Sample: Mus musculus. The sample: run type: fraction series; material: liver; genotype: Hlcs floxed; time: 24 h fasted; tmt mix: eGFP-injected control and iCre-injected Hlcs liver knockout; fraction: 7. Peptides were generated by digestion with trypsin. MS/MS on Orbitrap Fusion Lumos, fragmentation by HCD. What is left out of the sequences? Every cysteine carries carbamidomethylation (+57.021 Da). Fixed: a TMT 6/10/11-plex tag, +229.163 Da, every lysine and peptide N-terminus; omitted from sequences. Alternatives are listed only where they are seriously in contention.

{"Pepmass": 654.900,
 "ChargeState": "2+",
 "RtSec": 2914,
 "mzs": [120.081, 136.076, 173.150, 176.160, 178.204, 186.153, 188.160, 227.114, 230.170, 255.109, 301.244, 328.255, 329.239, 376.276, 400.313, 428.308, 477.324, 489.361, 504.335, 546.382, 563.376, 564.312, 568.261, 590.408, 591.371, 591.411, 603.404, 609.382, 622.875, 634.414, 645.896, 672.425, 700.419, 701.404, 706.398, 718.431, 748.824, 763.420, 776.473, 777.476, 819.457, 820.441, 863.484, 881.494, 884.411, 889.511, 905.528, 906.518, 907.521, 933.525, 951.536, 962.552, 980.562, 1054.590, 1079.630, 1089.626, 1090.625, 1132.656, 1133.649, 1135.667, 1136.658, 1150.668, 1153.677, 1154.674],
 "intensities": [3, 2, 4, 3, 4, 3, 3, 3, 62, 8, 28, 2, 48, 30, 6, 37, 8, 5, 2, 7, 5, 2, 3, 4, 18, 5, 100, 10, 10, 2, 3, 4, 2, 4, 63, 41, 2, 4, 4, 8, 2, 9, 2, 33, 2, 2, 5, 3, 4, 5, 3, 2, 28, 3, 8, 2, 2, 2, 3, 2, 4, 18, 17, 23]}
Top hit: VVYN[+0.9840]GGIK
Confidence in the match: 99%
Other possibilities: -
Modified residues: deamidation on N4
Theoretical neutral mass: 1307.7855 Da
Intensity explained: 73%
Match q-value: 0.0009
Taxon: Mus musculus
Precursor neutral mass: 1307.785 Da
Assignments:
ion	m/z
Y immonium	136.08
whole tag	230.17
a1	301.24
b1	329.24
y1	376.28
a2	400.31
b2	428.31
y2	489.36
y3	546.38
a3	563.38
b3	591.37
y4	603.40
prec-H2O++	645.90
y5-NH3	701.40
b4	706.40
y5	718.43
b5	763.42
b6	820.44
y6	881.49
a7	905.53
b7	933.53
y7	980.56